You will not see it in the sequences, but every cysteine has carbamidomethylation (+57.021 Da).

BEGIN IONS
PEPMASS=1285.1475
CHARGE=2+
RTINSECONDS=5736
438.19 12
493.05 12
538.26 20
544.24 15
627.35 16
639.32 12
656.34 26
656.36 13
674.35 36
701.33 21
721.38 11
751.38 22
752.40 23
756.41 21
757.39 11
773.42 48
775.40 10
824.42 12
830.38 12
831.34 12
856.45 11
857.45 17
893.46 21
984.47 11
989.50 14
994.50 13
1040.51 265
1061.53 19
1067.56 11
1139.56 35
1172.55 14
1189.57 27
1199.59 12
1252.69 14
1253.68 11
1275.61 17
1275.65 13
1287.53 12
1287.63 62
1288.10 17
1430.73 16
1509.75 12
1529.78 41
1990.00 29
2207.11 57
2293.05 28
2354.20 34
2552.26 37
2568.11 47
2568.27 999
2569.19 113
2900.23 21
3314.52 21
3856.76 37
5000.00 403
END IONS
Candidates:
* TNFPTIVTDAEGAIVPIEYFSER [99%]
Monoisotopic mass: 2568.2748 Da | Intensity explained: 25% | Cleavages seen: 12 of 22 | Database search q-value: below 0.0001 | Order not shown by the fragments: T1-N2, P4-I6, T8-D9, G12-I14, P16-I17, F20-R23
Fragment assignments:
538.26	y4
701.33	y5
830.38	y6
1040.51	y8
1139.56	y9
1509.75	y13
2207.11	y20
2354.20	y21
674.35	b6
773.42	b7
989.50	b9
1189.57	b11
1430.73	b14
1529.78	b15
544.24	b5-NH3
656.34	b6-H2O
856.45	b8-H2O
857.45	b8-NH3
1172.55	b11-NH3

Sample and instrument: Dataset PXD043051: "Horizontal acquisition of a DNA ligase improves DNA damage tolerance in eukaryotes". Species of origin: Adineta vaga. Conditions of this sample: material: whole animal soluble protein extract. Enzymatic digestion was performed using trypsin. Mass spectrometer used: timsTOF Pro.